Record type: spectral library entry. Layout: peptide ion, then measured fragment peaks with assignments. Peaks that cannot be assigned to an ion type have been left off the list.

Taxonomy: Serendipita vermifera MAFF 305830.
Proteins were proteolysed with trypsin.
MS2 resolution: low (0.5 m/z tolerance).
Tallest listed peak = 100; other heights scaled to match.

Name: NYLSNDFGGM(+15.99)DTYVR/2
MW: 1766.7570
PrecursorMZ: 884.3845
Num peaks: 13
391.29 35 b3
690.13 18 b6-NH3
745.76 67 y13++
854.47 22 b7
857.49 20 y7
875.37 30 parent-H2O++
914.29 100 y8
915.49 39 y8 isotope
1061.30 41 y9
1176.59 31 y10
1290.53 20 y11
1377.47 83 y12
1378.44 21 y12 isotope
Reliability: 0.99

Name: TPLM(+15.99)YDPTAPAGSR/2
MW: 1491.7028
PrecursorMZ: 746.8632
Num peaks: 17
459.38 11 b4
487.42 49 y5
488.43 7 y5 isotope
558.28 18 y6
648.05 12 y12++
696.54 14 y13++
737.29 100 b6
738.43 23 b6 isotope
756.47 39 y8
757.47 7 y8 isotope
871.41 34 y9
872.57 7 y9 isotope
988.48 15 b9-H2O
1006.50 11 b9
1034.67 38 y10
1035.67 14 y10 isotope
1181.56 6 y11
Reliability: 0.99

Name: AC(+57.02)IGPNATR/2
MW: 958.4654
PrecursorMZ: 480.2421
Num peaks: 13
215.15 5 b2-NH3
232.15 19 b2
276.25 5 y2
345.33 9 b3
364.77 10 y7++
402.17 4 b4
471.17 20 parent-H2O++
558.39 15 y5
559.38 3 y5 isotope
615.31 100 y6
616.23 13 y6 isotope
684.35 2 b7
728.38 50 y7
Reliability: 0.99

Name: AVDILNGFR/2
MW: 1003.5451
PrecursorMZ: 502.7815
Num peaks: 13
171.26 24 b2
286.19 24 b3
322.02 6 y2
379.37 17 y3
399.18 11 b4
606.30 75 y5
626.55 8 b6
666.46 12 b7-NH3
719.41 6 y6
813.50 6 b8-NH3
816.56 7 y7-H2O
830.27 9 b8
834.45 100 y7
Reliability: 0.99

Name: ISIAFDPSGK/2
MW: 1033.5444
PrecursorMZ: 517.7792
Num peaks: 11
201.06 14 b2
296.22 8 b3-H2O
385.14 11 b4
417.93 15 y8++
503.29 61 y5
508.87 54 parent-H2O++
650.23 48 y6
721.20 100 y7
834.41 64 y8
835.59 26 y8 isotope
888.34 8 b9
Reliability: 0.99